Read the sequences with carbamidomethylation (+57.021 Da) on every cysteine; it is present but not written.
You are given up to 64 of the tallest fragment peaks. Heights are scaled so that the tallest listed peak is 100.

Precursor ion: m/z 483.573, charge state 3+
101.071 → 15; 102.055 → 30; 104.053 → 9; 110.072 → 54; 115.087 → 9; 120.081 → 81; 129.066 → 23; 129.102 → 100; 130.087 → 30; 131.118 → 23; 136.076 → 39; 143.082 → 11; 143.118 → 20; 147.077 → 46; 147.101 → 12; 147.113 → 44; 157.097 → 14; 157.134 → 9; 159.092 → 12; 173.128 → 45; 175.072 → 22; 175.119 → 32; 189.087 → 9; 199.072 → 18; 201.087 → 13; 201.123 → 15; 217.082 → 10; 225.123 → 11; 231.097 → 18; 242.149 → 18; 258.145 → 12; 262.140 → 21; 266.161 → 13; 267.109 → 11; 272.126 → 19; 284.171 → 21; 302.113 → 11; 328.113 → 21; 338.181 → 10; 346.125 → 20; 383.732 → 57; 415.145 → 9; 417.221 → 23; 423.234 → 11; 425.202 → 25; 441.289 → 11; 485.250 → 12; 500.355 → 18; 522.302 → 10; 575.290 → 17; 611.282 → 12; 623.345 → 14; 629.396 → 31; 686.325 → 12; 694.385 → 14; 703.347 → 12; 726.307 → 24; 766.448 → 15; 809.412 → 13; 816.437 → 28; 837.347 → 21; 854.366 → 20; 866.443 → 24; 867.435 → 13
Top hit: SSDTEILQYQHK
Confidence in the match: near certain
Modifications: none
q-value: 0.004
Protein: Dynein regulatory complex protein 12 (CHLRE_03g156300v5, A0A2K3DW17)
Species: Chlamydomonas reinhardtii
Precursor neutral mass: 1447.697 Da
Order not fixed by the main ion series: D3-I6, Y9-Q10
Fragment assignments: 147.113 y1, 284.171 y2, 575.290 y4, 703.347 y5, 816.437 y6, 175.072 b2, 129.102 y1-H2O, 130.087 y1-NH3, 266.161 y2-H2O, 686.325 y5-NH3, 147.077 a2, 328.113 int DTE-H2O, 346.125 int DTE, 101.071 immonium Q, 102.055 immonium E, 110.072 immonium H, 136.076 immonium Y
Likely also present: VGDATVFTR/2 at m/z 483.26, with 157.097 b2, 175.119 y1, 272.126 b3, 423.234 y3, 522.302 y4, 694.385 y6, 809.412 y7

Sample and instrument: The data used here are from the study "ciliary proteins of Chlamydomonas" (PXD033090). The sample comes from Chlamydomonas reinhardtii. Experimental condition: strain: 21gr (CC-1690, mt+); genotype: wild type; material: cilia. The peptides come from proteins digested with trypsin. Fragmentation: HCD; instrument: Q Exactive HF.